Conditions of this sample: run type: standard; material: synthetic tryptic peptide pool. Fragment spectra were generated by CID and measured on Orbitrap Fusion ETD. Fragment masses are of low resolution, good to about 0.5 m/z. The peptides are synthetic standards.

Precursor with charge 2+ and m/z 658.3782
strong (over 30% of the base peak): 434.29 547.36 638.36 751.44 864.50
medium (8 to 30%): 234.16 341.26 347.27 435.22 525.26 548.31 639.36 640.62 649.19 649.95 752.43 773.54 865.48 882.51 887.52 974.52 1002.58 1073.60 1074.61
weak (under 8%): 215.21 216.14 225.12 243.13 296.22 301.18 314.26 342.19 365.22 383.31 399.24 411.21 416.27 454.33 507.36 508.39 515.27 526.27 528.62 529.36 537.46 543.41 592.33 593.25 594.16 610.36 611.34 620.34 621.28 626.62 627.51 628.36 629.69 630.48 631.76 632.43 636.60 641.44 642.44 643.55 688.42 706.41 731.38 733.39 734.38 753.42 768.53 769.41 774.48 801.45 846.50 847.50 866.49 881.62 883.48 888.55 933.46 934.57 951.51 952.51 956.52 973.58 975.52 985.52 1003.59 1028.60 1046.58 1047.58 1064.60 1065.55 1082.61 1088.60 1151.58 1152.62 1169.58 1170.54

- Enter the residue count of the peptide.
  12 amino acid residues.

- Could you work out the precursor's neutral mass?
  1314.742 Da. Working: subtract the proton mass 1.00728 from the m/z, then multiply by 2.

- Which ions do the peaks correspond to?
  y2 at 234.16 | y3 at 347.27 | y4 at 434.29 | y5 at 547.36 | y7 at 773.54 | y8 at 887.52 | y9 at 1002.58 | y10 at 1073.60 | b2 at 243.13 | b3 at 314.26 | b7 at 769.41 | b8 at 882.51 | b10 at 1082.61 | y4-H2O at 416.27 | y5-H2O at 529.36 | b2-H2O at 225.12 | b3-H2O at 296.22 | b4-H2O at 411.21 | b5-H2O at 525.26 | b6-H2O at 638.36 | b7-H2O at 751.44 | b8-H2O at 864.50 | b9-H2O at 951.51 | b10-H2O at 1064.60 | b11-H2O at 1151.58 | a2 at 215.21 | a5 at 515.27 | p-H2O 2+ at 649.19 | y4 iso1 at 435.22 | y5 iso1 at 548.31 | y7 iso1 at 774.48 | b8 iso1 at 883.48 | y8 iso1 at 888.55 | y9 iso1 at 1003.59 | y10 iso1 at 1074.61

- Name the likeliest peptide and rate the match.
  ELADNLLISLSK
Match confidence: almost certain
Other contenders: n/a

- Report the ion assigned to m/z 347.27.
  It is y3 at m/z 347.27: the last 3 residues (LSK), charge 1+.

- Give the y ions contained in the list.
  y2, y3, y4, y5, y7, y8, y9 and y10.

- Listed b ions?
  b2, b3, b7, b8 and b10.